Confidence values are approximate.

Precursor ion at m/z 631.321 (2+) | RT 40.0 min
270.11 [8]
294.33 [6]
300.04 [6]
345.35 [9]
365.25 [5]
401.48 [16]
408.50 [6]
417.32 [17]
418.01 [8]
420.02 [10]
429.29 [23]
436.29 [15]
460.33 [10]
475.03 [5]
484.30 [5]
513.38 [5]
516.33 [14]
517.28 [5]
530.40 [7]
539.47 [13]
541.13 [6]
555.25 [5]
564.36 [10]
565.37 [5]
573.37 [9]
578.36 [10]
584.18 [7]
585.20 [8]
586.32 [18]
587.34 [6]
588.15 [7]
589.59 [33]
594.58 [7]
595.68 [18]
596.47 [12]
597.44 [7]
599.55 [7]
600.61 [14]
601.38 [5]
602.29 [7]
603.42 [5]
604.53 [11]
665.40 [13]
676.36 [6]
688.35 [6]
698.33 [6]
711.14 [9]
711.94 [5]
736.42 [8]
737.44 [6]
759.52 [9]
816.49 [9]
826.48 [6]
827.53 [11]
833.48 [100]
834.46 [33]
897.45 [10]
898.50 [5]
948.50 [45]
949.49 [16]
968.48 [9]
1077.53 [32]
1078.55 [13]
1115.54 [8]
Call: ALEDPATQAAFK (prob. 99%)
Elemental formula: C56H88N14O19; Monoisotopic mass: 1260.6350 Da; Order not fixed by the main ion series: A1-L2
Peak annotations: {"833.48": "y(8)", "948.50": "y(9)", "834.46": "y(8) 13C", "1077.53": "y(10)", "429.29": "b(4)", "417.32": "y(8)²⁺", "949.49": "y(9) 13C", "436.29": "y(4)", "1078.55": "y(10) 13C", "539.47": "y(10)²⁺", "665.40": "y(6)", "897.45": "b(9)", "564.36": "y(5)", "968.48": "b(10)", "816.49": "y(8)-NH3", "736.42": "y(7)", "1115.54": "b(11)", "294.33": "y(2)", "826.48": "b(8)", "698.33": "b(7)", "365.25": "y(3)", "898.50": "b(9) 13C", "565.37": "y(5) 13C"}

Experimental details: In terms of species, the sample is from Pseudomonas putida KT2440. Sample conditions: strain: KT2440; material: PHA granules; medium: M63 nitrogen-limited minimal medium with 15 mM sodium octanoate; time: 24 hours; extract: sucrose gradient granule isolation. The peptides result from digestion with trypsin. Precursors were fragmented using CID; instrument: LTQ Orbitrap Velos. Expect fragment mass errors of up to 0.5 m/z.